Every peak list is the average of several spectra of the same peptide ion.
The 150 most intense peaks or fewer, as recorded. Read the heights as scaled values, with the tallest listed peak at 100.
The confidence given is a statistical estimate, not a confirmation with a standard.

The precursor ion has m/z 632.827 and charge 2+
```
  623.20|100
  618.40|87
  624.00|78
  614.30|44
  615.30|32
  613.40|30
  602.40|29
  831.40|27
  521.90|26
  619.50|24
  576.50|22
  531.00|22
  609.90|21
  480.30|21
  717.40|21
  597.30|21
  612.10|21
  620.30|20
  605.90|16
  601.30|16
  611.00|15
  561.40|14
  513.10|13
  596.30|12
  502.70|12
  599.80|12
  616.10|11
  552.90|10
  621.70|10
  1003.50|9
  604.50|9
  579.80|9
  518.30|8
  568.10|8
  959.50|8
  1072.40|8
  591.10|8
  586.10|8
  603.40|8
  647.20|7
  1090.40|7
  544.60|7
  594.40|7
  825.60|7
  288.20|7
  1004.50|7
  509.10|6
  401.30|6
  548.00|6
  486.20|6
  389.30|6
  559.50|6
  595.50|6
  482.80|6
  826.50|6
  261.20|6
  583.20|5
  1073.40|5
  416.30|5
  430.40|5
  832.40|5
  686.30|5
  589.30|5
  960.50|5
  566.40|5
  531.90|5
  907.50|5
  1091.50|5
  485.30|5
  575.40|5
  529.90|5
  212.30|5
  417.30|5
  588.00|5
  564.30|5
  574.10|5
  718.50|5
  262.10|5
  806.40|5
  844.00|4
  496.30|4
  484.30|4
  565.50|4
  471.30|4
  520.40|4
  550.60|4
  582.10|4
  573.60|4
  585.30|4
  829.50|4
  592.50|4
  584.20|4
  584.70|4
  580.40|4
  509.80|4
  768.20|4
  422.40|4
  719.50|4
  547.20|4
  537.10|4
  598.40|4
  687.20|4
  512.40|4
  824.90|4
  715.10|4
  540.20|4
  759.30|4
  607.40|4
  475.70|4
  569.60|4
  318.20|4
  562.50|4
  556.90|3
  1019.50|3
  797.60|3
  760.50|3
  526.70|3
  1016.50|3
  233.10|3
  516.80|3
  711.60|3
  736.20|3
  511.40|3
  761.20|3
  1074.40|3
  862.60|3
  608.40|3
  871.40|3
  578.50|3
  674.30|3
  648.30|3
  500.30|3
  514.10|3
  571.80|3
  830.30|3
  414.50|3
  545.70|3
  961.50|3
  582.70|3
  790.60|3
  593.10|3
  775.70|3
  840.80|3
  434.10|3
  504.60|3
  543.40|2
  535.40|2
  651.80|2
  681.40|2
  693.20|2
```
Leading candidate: FGTQNVGC[Carbamidomethyl]LLR
Certainty: 99%
Elemental formula: C54H89N17O16S; Intensity explained: 21%; From protein: AP-2 complex subunit alpha (apl3, Q9C0W7); Position in protein: 831-841; Species: Schizosaccharomyces pombe; Residues whose order the peaks leave open: F1-G2, L9-R11
Annotated peaks: y(5) = 618.40, y(7) = 831.40, y(9)-H2O^2 = 521.90, y(5) M+1 = 619.50, y(9)^2 = 531.00, y(8)^2 = 480.30, y(6) = 717.40, y(5)-NH3 = 601.30, y(4) = 561.40, y(3) = 401.30, y(7) M+1 = 832.40, b(7)-H2O = 686.30, y(6) M+1 = 718.50, y(4) M+1 = 562.50

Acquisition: The sample is from Schizosaccharomyces pombe. Ions fragmented via CID. Low-resolution MS/MS; allow 0.5 m/z on fragment masses.